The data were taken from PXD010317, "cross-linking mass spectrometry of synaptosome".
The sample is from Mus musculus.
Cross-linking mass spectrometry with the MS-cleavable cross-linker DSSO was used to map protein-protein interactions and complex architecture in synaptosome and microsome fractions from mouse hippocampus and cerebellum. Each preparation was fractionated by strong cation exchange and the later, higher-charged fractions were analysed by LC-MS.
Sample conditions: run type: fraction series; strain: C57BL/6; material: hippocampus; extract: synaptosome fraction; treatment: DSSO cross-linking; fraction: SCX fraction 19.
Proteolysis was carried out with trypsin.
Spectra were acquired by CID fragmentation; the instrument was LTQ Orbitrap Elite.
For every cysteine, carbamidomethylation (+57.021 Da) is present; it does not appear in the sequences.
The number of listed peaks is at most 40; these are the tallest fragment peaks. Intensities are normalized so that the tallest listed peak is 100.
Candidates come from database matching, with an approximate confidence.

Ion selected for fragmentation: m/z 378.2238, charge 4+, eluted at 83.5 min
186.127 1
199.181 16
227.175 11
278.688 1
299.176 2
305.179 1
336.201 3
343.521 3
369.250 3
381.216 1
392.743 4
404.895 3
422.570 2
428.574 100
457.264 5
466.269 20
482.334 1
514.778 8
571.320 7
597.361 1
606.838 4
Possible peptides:
- LLAAIDEIDRPKR (99%)
Modified residues: none
Matched intensity: 98%
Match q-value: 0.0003
Protein's organism: Mus musculus
Measured neutral mass: 1508.866 Da
Order not fixed by the main ion series: R10-R13
Ions assigned: {"y4²⁺": 278.688, "y4³⁺": 186.127, "y5²⁺": 336.201, "y6²⁺": 392.743, "y7²⁺": 457.264, "y7³⁺": 305.179, "y8²⁺": 514.778, "y8³⁺": 343.521, "y9²⁺": 571.320, "y9³⁺": 381.216, "y10²⁺": 606.838, "y10³⁺": 404.895, "y11³⁺": 428.574, "y12³⁺": 466.269, "b2": 227.175, "b4": 369.250, "b5": 482.334, "b6": 597.361, "a2": 199.181}